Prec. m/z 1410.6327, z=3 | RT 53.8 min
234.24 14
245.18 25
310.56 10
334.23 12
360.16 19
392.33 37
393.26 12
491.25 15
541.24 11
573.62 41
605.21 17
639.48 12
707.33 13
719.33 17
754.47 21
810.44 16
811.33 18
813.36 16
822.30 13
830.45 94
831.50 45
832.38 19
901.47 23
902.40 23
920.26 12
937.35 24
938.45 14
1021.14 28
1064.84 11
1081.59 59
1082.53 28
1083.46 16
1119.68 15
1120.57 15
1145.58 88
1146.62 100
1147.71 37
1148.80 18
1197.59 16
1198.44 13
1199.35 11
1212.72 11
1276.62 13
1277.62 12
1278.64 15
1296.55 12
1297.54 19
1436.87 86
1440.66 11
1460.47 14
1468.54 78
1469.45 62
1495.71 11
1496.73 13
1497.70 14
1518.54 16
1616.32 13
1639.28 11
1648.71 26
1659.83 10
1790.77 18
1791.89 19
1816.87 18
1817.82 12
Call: AFDEDEDDPYVPMRPGVATPLVSSSDYMPM(ox)APQNVSASK (0.90)
Chemical formula: C182H277N45O65S3
Precursor error: -3.6 ppm
Intensity explained: 32%
Backbone bonds with an ion: 13 of 38
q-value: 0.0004
Order taken from the database: A1-D3, E4-E6, P9-V11, P12-Y27, P29-M30, P32-Q33, S36-A37, S38-K39
Matched peaks:
mz,ion
234.24,y2
392.33,y4
491.25,y5
605.21,y6
830.45,y8
901.47,y9
1145.58,y11
573.62,y11++
1276.62,y12
334.23,b3
707.33,b6
822.30,b7
937.35,b8
1296.55,b11
393.26,y4 isotope
831.50,y8 isotope
938.45,b8 isotope
1277.62,y12 isotope

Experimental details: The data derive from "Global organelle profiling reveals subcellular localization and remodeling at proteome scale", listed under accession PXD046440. The study covers Homo sapiens and Human coronavirus OC43. Conditions of this sample: strain: HEK293; material: cells. The digest was prepared with trypsin. The measurements used Orbitrap Fusion Lumos as the mass spectrometer and HCD for fragmentation. The fragment scans are low resolution (about ±0.5 m/z).